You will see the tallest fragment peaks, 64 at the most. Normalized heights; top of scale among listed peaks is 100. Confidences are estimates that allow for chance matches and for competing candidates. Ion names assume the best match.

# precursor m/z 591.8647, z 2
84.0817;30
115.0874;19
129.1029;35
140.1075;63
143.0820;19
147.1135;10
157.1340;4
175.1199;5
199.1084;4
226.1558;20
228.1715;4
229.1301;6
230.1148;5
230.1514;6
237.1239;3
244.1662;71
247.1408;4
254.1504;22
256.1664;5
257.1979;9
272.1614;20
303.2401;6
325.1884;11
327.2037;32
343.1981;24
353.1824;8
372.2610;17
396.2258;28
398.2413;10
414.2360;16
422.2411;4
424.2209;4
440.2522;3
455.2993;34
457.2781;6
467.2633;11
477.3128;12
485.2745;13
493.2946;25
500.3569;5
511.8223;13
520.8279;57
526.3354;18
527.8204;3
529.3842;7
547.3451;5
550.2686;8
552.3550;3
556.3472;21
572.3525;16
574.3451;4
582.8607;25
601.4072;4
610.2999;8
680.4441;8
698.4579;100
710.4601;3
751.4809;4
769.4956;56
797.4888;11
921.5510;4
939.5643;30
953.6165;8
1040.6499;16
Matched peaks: y1 +K at 147.11 | y2 +P at 244.17 | y3 +K at 372.26 | y4 +K at 500.36 | y5 +T at 601.41 | y6 +P at 698.46 | y7 +A at 769.50 | y8 +K[+56.0262] at 953.62 | y8^2+ at 477.31 | y9 +S at 1040.65 | y9^2+ at 520.83 | y10^2+ +A at 556.35 | b2 +AA at 143.08 | b3 +S at 230.11 | b4 +K[+56.0262] at 414.24 | b5 +A at 485.27 | b9 at 939.56 | y1-H2O at 129.10 | y2-H2O at 226.16 | y6-H2O at 680.44 | y7-H2O at 751.48 | y9-H2O^2+ at 511.82 | y10-H2O^2+ at 547.35 | b4-H2O at 396.23 | b5-H2O at 467.26 | b9-H2O at 921.55 | a2 at 115.09 | a5 at 457.28 | parent-H2O^2+ at 582.86 | int. PT at 199.11 | int. K[+56.0262]A-CO at 228.17 | int. TK at 230.15 | int. SK[+56.0262]-H2O at 254.15 | int. K[+56.0262]A at 256.17 | int. KK at 257.20 | int. SK[+56.0262] at 272.16 | int. ASK[+56.0262]-H2O at 325.19 | int. PTK at 327.20 | int. ASK[+56.0262] at 343.20 | int. APTK at 398.24 | int. SK[+56.0262]AP at 440.25 | int. PTKK at 455.30 | int. PTKKP at 552.36 | immonium K-NH3 at 84.08
Best candidate: AASK[+56.0262]APTKKPK
Confidence: 0.90
Competing matches: none
Molecular formula: C53H95N15O15
Precursor mass error: +1.4 ppm
Intensity explained: 80%
Source protein: Histone H1.0 (H1-0, P07305)
Protein positions: 129-139
Taxon: Homo sapiens
Precursor neutral mass: 1181.715 Da
Residues whose order the peaks leave open: none

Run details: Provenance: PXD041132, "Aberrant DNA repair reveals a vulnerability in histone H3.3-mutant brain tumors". The sample derives from Homo sapiens. The protease used was trypsin. Instrument: Q Exactive HF (fragmentation by HCD).